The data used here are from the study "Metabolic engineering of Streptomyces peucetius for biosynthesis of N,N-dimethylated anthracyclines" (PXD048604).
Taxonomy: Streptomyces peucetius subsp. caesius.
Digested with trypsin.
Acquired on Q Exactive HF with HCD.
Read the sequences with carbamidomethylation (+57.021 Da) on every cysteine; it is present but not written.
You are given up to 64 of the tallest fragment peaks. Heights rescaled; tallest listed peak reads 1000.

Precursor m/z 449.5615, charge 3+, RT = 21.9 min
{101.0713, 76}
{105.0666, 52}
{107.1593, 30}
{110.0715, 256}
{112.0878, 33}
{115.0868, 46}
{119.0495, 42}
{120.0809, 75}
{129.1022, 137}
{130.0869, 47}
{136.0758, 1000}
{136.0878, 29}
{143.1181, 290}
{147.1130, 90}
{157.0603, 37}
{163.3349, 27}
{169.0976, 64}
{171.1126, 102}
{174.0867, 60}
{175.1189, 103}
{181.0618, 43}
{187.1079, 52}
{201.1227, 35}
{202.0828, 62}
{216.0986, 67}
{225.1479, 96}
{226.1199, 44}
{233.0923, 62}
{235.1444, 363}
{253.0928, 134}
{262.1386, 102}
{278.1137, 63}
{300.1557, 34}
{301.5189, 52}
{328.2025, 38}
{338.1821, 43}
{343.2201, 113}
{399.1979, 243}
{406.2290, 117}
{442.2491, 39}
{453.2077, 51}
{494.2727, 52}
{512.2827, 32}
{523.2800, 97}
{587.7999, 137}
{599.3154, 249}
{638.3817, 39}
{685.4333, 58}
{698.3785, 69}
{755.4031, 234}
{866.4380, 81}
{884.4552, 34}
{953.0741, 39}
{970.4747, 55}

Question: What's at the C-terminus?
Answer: Lysine (K).

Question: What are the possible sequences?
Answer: VYNSQGVSIHDK
Posterior probability: 99%

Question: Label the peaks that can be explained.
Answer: imm. Q (101.07), imm. H (110.07), y1-H2O (129.10), y1-NH3 (130.09), imm. Y (136.08), y1 (147.11), int VS-H2O (169.10), int NS-CO (174.09), int VS (187.11), int SI (201.12), int NS (202.08), int SQ (216.10), a2 (235.14), int HD (253.09), y2 (262.14), int YN (278.11), y5^2+ (300.16), int SIH (338.18), y3 (399.20), int SIHD (453.21), y4-H2O (494.27), y4 (512.28), y5 (599.32), y6 (698.38), y7 (755.40), y8-NH3 (866.44)

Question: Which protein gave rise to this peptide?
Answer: DNA-directed RNA polymerase subunit beta' (rpoC, A0ABY6I9X6), residues 1124 to 1135.